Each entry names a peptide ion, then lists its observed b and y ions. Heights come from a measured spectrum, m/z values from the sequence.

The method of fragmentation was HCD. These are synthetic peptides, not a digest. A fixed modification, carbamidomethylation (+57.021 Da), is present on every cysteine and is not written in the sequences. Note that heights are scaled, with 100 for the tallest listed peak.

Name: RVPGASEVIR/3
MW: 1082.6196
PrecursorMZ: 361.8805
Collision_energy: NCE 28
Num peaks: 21
175.119 47 y1+
177.118 3 b3++
194.139 3 y3++
205.629 1 b4++
241.148 1 b5++
256.177 34 b2+
284.664 5 b6++
288.203 48 y2+
302.177 3 y5++
349.185 1 b7++
353.230 1 b3+
387.271 100 y3+
410.251 99 b4+
464.267 2 y9++
481.288 68 b5+
516.314 48 y4+
568.320 18 b6+
603.346 46 y5+
674.383 3 y6+
697.363 14 b7+
731.405 4 y7+

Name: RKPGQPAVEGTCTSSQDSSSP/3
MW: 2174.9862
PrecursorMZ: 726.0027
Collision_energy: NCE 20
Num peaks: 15
116.071 49 y1+
203.103 19 y2+
290.135 2 y3+
417.751 3 b8++
482.272 3 b9++
561.307 2 b11++
641.322 4 b12++
691.846 2 b13++
735.362 4 b14++
778.878 2 b15++
842.907 4 b16++
900.421 10 b17++
943.937 13 b18++
987.453 30 b19++
1030.969 100 b20++

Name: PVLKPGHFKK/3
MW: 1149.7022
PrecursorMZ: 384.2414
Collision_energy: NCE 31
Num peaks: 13
147.113 25 y1+
197.128 33 b2+
280.171 5 y4++
310.213 6 b3+
357.208 23 y6++
421.256 23 y7++
422.276 12 y3+
477.798 14 y8++
527.332 22 y9++
559.335 7 y4+
616.357 7 y5+
713.409 100 y6+
841.504 13 y7+

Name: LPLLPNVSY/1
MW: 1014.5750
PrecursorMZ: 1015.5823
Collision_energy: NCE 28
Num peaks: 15
182.081 1 y1+
211.144 9 b2+
269.113 1 y2+
324.228 34 b3+
368.182 2 y3+
437.312 19 b4+
482.225 1 y4+
534.365 2 b5+
579.277 100 y5+
648.408 6 b6+
692.361 14 y6+
747.476 22 b7+
805.445 1 y7+
834.508 6 b8+
902.498 7 y8+

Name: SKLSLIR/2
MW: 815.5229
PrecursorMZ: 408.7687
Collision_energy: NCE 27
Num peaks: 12
175.119 5 y1+
216.134 23 b2+
288.203 2 y2+
329.218 9 b3+
365.253 9 y6++
401.287 4 y3+
416.250 1 b4+
488.319 46 y4+
529.334 1 b5+
601.403 100 y5+
642.419 1 b6+
729.498 1 y6+

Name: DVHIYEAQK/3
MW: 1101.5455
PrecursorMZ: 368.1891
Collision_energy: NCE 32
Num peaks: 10
147.113 89 y1+
275.171 16 y2+
346.208 36 y3+
352.162 100 b3+
444.732 8 y7++
465.246 18 b4+
475.251 20 y4+
628.309 6 b5+
638.314 14 y5+
751.398 5 y6+

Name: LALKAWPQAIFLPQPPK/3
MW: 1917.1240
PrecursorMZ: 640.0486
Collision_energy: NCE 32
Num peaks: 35
147.113 2 y1+
185.128 16 b2+
244.166 7 y2+
283.668 3 y5++
298.213 2 b3+
340.211 1 y6++
341.218 100 y3+
342.216 16 b6++
390.742 4 b7++
426.307 2 b4+
454.771 20 b8++
469.277 2 y4+
470.287 1 y8++
490.290 26 b9++
497.345 5 b5+
546.832 4 b10++
566.330 57 y5+
618.361 2 y11++
620.366 1 b11++
679.414 20 y6+
683.424 20 b6+
725.434 2 b13++
780.477 3 b7+
810.967 1 y14++
826.482 50 y7+
867.509 3 y15++
903.027 1 y16++
908.535 8 b8+
939.566 14 y8+
979.572 28 b9+
1010.603 14 y9+
1092.656 5 b10+
1138.662 1 y10+
1235.715 4 y11+
1239.725 2 b11+

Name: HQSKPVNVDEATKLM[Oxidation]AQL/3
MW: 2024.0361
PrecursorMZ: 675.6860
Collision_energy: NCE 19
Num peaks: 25
132.102 20 y1+
260.160 31 y2+
266.125 40 b2+
331.198 25 y3+
445.746 83 b8++
446.252 27 y8++
503.259 100 b9++
567.781 89 b10++
568.287 65 y10++
603.299 83 b11++
653.823 49 b12++
677.373 21 b6+
717.870 49 b13++
719.412 20 y6+
774.412 32 b14++
820.460 38 y7+
847.930 71 b15++
880.467 92 y16++
883.449 56 b16++
891.497 37 y8+
944.496 64 y17++
947.478 62 b17++
1020.539 46 y9+
1135.566 47 y10+
1234.635 16 y11+

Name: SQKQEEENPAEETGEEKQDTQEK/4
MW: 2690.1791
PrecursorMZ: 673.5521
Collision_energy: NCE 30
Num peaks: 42
147.113 4 y1+
216.098 16 b2+
276.155 5 y2+
301.151 1 b5++
344.193 2 b3+
365.672 5 b6++
404.214 1 y3+
430.193 7 b7++
438.725 2 y7++
472.251 6 b4+
487.215 13 b8++
503.246 6 y8++
505.262 12 y4+
535.741 4 b9++
567.767 1 y9++
571.260 2 b10++
573.595 97 y15+++
596.278 8 y10++
601.294 9 b5+
611.610 3 y16+++
620.289 6 y5+
635.781 1 b11++
646.802 20 y11++
711.323 20 y12++
730.337 10 b6+
748.347 9 y6+
775.844 60 y13++
779.337 1 b14++
783.338 1 y20+++
811.363 39 y14++
826.037 6 y21+++
859.379 14 b7+
859.889 100 y15++
876.442 6 y7+
916.911 8 y16++
973.422 19 b8+
981.432 2 y17++
1005.485 4 y8+
1134.527 1 y9+
1191.549 3 y10+
1292.596 3 y11+
1421.639 2 y12+